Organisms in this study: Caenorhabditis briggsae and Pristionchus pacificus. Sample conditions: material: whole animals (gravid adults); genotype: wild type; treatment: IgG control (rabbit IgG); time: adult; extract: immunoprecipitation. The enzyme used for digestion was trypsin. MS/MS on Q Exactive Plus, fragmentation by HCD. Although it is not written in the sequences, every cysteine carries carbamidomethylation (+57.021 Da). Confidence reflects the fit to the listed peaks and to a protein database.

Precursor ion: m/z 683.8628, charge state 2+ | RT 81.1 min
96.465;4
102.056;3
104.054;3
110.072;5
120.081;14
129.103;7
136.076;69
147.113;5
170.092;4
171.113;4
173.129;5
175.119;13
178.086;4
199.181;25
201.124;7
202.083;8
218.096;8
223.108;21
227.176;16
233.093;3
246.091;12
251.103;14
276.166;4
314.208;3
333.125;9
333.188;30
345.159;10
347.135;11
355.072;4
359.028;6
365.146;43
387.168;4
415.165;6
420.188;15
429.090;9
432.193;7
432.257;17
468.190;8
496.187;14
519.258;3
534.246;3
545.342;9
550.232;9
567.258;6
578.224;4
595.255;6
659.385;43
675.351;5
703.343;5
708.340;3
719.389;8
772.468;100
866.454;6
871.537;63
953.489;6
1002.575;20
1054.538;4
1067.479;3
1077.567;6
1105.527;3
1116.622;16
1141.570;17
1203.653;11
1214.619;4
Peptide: YSNMVINLVGTR (prob. 0.99)
Modifications: none; Monoisotopic mass: 1365.7075 Da; Matched intensity: 72%; Bonds covered: 11 of 11; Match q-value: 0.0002; Source protein: Epimerase (WBGene00100882, A0A2A6BW99); Location: 928-939
Ions assigned:
96.465;4 = ?
102.056;3 = ?
104.054;3 = Imm-M
110.072;5 = ?
120.081;14 = ?
129.103;7 = ?
136.076;69 = Imm-Y
147.113;5 = ?
170.092;4 = ?
171.113;4 = ?
173.129;5 = ?
175.119;13 = y1+
178.086;4 = ?
199.181;25 = ?
201.124;7 = ?
202.083;8 = internal SN
218.096;8 = internal NM-CO
223.108;21 = a2+
227.176;16 = ?
233.093;3 = b2-H2O+
246.091;12 = internal NM
251.103;14 = b2+
276.166;4 = y2+
314.208;3 = ?
333.125;9 = internal SNM
333.188;30 = y3+
345.159;10 = internal NMV
347.135;11 = b3-H2O+
355.072;4 = ?
359.028;6 = ?
365.146;43 = b3+
387.168;4 = ?
415.165;6 = ?
420.188;15 = ?
429.090;9 = ?
432.193;7 = internal SNMV
432.257;17 = y4+
468.190;8 = a4+
496.187;14 = b4+
519.258;3 = ?
534.246;3 = ?
545.342;9 = y5+
550.232;9 = ?
567.258;6 = a5+
578.224;4 = b5-NH3+
595.255;6 = b5+
659.385;43 = y6+
675.351;5 = prec-NH3++
703.343;5 = ?
708.340;3 = b6+
719.389;8 = ?
772.468;100 = y7+
866.454;6 = ?
871.537;63 = y8+
953.489;6 = ?
1002.575;20 = y9+
1054.538;4 = ?
1067.479;3 = ?
1077.567;6 = ?
1105.527;3 = ?
1116.622;16 = y10+
1141.570;17 = ?
1203.653;11 = y11+
1214.619;4 = ?